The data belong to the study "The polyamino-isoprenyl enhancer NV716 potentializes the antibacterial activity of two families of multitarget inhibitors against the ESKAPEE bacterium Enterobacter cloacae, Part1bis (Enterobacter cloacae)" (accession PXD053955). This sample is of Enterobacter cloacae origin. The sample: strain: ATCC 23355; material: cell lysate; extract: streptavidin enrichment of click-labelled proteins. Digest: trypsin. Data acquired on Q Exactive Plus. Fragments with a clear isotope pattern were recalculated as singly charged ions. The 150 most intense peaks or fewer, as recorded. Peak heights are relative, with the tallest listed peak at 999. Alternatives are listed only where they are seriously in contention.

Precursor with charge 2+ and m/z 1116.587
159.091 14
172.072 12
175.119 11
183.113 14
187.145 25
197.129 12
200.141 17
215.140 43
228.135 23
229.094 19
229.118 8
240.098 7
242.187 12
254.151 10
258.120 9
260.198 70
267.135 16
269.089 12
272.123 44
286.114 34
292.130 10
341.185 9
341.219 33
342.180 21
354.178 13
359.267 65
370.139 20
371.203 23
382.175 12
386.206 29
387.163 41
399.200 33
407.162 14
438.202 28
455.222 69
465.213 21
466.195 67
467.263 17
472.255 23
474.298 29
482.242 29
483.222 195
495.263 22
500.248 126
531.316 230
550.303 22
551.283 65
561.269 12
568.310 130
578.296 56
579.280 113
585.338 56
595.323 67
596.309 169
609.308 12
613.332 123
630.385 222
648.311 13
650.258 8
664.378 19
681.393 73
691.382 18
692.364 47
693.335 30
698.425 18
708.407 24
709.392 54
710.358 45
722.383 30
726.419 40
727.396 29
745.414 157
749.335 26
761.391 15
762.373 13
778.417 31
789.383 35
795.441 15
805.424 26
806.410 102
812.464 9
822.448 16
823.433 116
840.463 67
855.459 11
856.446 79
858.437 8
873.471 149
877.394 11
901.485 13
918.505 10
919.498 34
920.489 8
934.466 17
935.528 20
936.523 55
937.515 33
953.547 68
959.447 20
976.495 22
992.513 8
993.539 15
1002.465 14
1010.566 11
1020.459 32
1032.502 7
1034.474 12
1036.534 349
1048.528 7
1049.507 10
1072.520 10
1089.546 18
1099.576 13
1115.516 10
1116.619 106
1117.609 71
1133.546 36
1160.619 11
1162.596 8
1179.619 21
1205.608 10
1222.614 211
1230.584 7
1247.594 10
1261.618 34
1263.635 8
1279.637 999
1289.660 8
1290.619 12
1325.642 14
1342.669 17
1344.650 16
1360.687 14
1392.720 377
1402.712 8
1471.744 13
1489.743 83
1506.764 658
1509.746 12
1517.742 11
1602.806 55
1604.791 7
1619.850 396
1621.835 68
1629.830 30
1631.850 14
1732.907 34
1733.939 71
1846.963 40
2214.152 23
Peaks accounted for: 260.198 [y2], 359.267 [y3], 474.298 [y4], 531.316 [y5], 630.385 [y6], 745.414 [y7], 873.471 [y8], 1036.534 [y9], 1222.614 [y10], 1279.637 [y11], 1392.720 [y12], 1506.764 [y13], 1619.850 [y14], 1846.963 [y16], 215.140 [b2], 386.206 [b4], 500.248 [b5], 613.332 [b6], 726.419 [b7], 840.463 [b8], 953.547 [b9], 1010.566 [b10], 1602.806 [b14], 242.187 [y2-H2O], 727.396 [y7-H2O], 855.459 [y8-H2O], 856.446 [y8-NH3], 1261.618 [y11-H2O], 1489.743 [y13-NH3], 197.129 [b2-H2O], 254.151 [b3-H2O], 482.242 [b5-H2O], 483.222 [b5-NH3], 595.323 [b6-H2O], 596.309 [b6-NH3], 708.407 [b7-H2O], 709.392 [b7-NH3], 822.448 [b8-H2O], 823.433 [b8-NH3], 935.528 [b9-H2O], 936.523 [b9-NH3], 993.539 [b10-NH3], 1179.619 [b11-NH3], 187.145 [a2], 472.255 [a5], 585.338 [a6], 698.425 [a7], 812.464 [a8], 172.072 [int(GN)], 200.141 [int(NL-CO)], 228.135 [int(NL)], 229.094 [int(NN)], 272.123 [int(DVG)], 286.114 [int(GNN)], 292.130 [int(YQ)], 341.219 [int(NLL)], 342.180 [int(NNL)], 387.163 [int(TGNN)], 399.200 [int(GNNL)], 159.091 [immonium W]
Leading candidate: LTGNNLLNLGWYQDVGDVLK
Probability correct: 0.99
PTMs: none
Formula: C101H158N26O31
Explained intensity: 72%
Backbone bonds with an ion: 16 of 19
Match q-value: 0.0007
Neutral mass: 2231.159 Da
Order not shown by the fragments: L1-T2, G3-N4, L19-K20